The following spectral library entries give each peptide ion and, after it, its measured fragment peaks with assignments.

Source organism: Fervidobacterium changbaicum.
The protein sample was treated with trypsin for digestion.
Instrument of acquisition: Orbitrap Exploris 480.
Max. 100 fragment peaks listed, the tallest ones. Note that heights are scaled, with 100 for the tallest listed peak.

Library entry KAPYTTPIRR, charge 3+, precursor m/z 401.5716
120.081(3); 129.102(100); 130.086(2); 136.075(7) <imm. Y>; 141.103(3);
147.113(4); 155.118(7); 156.077(1); 157.110(1) <y1-H2O>; 158.093(2) <y1-NH3>;
159.076(1); 169.096(2); 171.113(2); 173.128(1); 175.119(20) <y1>;
175.138(1); 182.129(2) <b2-H2O>; 183.112(9) <b2-NH3>; 183.148(1); 186.122(1);
200.140(4) <b2>; 201.123(21); 226.120(2); 226.544(12); 226.575(2);
228.171(2); 229.118(8); 232.141(1); 233.129(13); 244.130(2);
258.146(2); 261.123(5); 271.181(4) <y4^2+>; 271.687(1); 272.123(1);
274.191(1); 288.203(2); 321.704(1) <y5^2+>; 332.161(1) <internal-APY>; 335.194(11) <y8^3+>;
344.159(1) <internal-PYT-H2O>; 350.218(1); 362.170(2) <internal-PYT>; 367.244(1) <internal-PIR>; 372.229(6) <y6^2+>;
385.215(1); 395.894(1) <p-NH3^3+>; 418.198(1); 419.992(1); 429.723(3);
430.215(4); 434.221(2); 438.730(18); 453.762(17) <y7^2+>; 454.255(5);
459.267(8); 471.767(2); 472.245(1); 479.759(1); 480.270(4);
484.275(1); 484.775(2); 488.264(5); 493.280(2) <y8-H2O^2+>; 493.774(5) <y8-NH3^2+>;
502.288(61) <y8^2+>; 502.695(2); 515.792(2); 524.327(4) <y4-NH3>; 528.803(2) <y9-H2O^2+>;
529.291(1) <y9-NH3^2+>; 531.270(2); 534.774(2); 535.273(2); 537.806(20) <y9^2+>;
541.357(6) <y4>; 542.796(3); 543.781(12); 546.298(8); 552.785(3);
587.348(1); 615.316(2); 618.317(1); 625.378(2) <y5-NH3>; 633.330(18);
642.411(2) <y5>; 683.417(2); 726.427(6) <y6-NH3>; 730.348(2); 731.337(3);
743.451(3) <y6>; 748.357(36); 750.395(2); 829.463(2); 830.455(1);
847.471(2); 876.450(9); 889.495(3) <y7-NH3>; 906.520(2) <y7>
Estimated confidence: secure